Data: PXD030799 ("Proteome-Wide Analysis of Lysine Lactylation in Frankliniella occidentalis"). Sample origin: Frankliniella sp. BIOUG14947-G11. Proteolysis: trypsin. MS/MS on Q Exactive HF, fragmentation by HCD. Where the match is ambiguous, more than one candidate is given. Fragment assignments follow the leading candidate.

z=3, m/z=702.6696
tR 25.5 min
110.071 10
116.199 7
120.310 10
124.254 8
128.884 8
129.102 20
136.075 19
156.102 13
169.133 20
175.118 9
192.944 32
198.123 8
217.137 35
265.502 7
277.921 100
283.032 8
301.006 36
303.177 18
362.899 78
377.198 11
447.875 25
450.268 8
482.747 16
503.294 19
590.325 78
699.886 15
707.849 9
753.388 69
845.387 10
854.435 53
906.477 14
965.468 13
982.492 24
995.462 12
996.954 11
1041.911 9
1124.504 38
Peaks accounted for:
590.325,y4
753.388,y5
854.435,y6
1124.504,b10
217.137,a2
982.492,y7
136.075,immonium Y
503.294,y3
303.177,y2
482.747,y7-H2O^2+
965.468,y7-NH3
995.462,b9
996.954,y16^2+
377.198,y5^2+
110.071,immonium H
175.118,y1
First choice: LMQTHPDTAEQTYSK[Lactyl]QR
Conf.: 90%
Close rivals: n/a
PTMs: lactylation on K15 | Share of listed intensity explained: 50% | Cleavages seen: 9 of 16 | Stretches of unproven order: M2-A9